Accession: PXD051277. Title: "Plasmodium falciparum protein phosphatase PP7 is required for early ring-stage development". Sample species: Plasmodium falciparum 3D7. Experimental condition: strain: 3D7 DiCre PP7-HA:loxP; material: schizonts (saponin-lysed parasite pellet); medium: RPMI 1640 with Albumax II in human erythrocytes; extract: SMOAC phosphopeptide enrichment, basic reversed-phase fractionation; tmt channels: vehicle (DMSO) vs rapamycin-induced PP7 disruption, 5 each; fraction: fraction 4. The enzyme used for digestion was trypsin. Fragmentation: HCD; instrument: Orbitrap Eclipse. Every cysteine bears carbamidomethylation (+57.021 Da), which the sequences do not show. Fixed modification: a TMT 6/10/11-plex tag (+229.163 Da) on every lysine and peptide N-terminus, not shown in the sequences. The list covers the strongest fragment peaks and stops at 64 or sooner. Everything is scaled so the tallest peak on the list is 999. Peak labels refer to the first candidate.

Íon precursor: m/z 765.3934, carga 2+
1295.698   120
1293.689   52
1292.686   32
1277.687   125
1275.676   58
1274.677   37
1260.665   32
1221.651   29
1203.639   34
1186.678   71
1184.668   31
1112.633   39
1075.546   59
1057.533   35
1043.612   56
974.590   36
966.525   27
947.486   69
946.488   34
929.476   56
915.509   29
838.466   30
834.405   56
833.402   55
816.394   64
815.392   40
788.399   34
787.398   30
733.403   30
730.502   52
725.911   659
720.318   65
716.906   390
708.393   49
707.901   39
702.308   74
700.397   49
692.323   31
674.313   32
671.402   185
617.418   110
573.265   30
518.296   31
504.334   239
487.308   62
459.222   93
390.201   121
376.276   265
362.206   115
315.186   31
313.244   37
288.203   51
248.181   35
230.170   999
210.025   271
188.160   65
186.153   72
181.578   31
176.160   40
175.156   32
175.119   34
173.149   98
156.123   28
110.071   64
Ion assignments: 230.170 intact tag, 376.276 y1, 504.334 y2, 390.201 b1, 362.206 a1, 617.418 y3, 459.222 b2-H3PO4, 702.308 b4-H3PO4, 487.308 y2-NH3, 730.502 y4, 815.392 b5-H3PO4, 573.265 b3-H3PO4
Suggested sequence: CS(+79.97)NEIIQK (confidence 99%)
Precursor error: -0.2 ppm
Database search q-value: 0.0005
From protein: Malaria antigen (PF3D7_1325400, Q8IE65)
Taxon: Plasmodium falciparum